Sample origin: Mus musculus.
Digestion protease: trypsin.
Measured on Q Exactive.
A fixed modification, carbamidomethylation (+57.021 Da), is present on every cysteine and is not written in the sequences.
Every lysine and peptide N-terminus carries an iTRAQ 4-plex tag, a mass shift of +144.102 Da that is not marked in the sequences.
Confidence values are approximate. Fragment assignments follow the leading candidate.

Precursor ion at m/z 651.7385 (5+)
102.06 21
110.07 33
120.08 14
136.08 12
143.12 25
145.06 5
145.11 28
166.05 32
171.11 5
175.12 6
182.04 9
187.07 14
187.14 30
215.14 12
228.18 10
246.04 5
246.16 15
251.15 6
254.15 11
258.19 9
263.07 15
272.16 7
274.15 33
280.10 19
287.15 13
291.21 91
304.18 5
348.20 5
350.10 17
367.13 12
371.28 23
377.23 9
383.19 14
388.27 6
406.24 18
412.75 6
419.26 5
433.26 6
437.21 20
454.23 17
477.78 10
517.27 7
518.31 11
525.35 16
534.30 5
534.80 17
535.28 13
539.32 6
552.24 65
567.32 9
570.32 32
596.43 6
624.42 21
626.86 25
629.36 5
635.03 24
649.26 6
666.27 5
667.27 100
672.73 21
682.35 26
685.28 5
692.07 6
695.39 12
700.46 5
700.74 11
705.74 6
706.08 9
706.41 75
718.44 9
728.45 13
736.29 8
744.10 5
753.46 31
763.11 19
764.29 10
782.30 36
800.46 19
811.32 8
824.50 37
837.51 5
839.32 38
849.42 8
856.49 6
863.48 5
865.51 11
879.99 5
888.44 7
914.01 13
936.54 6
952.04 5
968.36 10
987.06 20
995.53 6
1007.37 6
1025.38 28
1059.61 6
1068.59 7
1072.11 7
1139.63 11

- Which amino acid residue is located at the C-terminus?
  K, lysine.

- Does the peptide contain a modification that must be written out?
  Yes; deamidation on N5.

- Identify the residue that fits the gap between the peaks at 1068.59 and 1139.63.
  Here the gap is 71.04, a match for alanine (A) with its residue mass of 71.04.

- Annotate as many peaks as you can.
  * 291.21 = y1 +K
* 406.24 = y2 +D
* 535.28 = y3 +E
* 682.35 = y4 +F
* 477.78 = y5 2+ +K
* 1068.59 = y6 +N
* 534.80 = y6 2+
* 1139.63 = y7 +A
* 570.32 = y7 2+
* 626.86 = y8 2+ +L
* 695.39 = y9 2+ +H
* 800.46 = y11 2+ +PL
* 952.04 = y13 2+ +FR
* 635.03 = y13 3+
* 672.73 = y14 3+ +I
* 706.41 = y15 3+ +T
* 744.10 = y16 3+ +I
* 763.11 = y17 3+ +G
* 863.48 = y20 3+ +N[Deamidated]GE
* 274.15 = b1 +E
* 437.21 = b2 +Y
* 552.24 = b3 +D
* 667.27 = b4 +D
* 782.30 = b5 +N[Deamidated]
* 839.32 = b6 +G
* 968.36 = b7 +E
* 1025.38 = b8 +G
* 517.27 = y3-H2O
* 936.54 = y5-H2O
* 649.26 = b4-H2O
* 764.29 = b5-H2O
* 1007.37 = b8-H2O
* 246.16 = a1
* 811.32 = a6
* 143.12 = int. GI-CO
* 171.11 = int. GI
* 187.07 = int. GE
* 187.14 = int. IT-CO
* 215.14 = int. IT
* 251.15 = int. LH
* 254.15 = int. GIT-H2O
* 272.16 = int. GIT
* 304.18 = int. FR
* 348.20 = int. PLH
* 518.31 = int. TIFR
* 102.06 = imm. E
* 110.07 = imm. H
* 120.08 = imm. F
* 136.08 = imm. Y
* 145.11 = cleaved tag

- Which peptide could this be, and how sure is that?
  EYDDN[Deamidated]GEGITIFRPLHLANKFEDK
Assignment confidence: secure

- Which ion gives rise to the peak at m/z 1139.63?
  m/z 1139.63 is assigned as y7, that is, the last 7 residues (ANKFEDK), charge 1+.

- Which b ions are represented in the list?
  b1, b2, b3, b4, b5, b6, b7 and b8.

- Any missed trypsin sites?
  The chain stayed uncut after K20, which makes 1.

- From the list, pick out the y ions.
  y1, y2, y3, y4, y5, y6, y7, y8, y9, y11, y13, y14, y15, y16, y17 and y20.